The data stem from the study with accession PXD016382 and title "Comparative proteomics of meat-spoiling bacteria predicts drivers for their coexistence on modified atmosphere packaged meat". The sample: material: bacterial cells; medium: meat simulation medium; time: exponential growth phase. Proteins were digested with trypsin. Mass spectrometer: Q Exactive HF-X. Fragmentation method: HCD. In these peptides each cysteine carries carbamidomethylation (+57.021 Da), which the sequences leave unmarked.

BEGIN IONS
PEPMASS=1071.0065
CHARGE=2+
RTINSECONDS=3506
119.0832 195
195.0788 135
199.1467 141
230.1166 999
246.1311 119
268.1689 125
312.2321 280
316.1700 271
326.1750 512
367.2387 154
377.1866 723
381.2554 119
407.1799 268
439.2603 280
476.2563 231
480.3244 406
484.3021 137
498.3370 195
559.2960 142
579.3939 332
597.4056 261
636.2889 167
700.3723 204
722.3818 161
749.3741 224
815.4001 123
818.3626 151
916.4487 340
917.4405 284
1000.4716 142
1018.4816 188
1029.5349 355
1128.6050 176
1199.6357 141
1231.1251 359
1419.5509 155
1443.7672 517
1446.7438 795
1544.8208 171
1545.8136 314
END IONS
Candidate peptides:
  GIPLDIINM[+15.9949]QDYGMMNGDK, probability 30%
  GIPLDIINMQDYGMM[+15.9949]NGDK, probability 15%
  GIPLDIINMQDYGM[+15.9949]MNGDK, probability 15%
Ions assigned (top candidate):
| m/z | ion |
|---|---|
| 268.1689 | b3 |
| 381.2554 | b4 |
| 1419.5509 | y12 |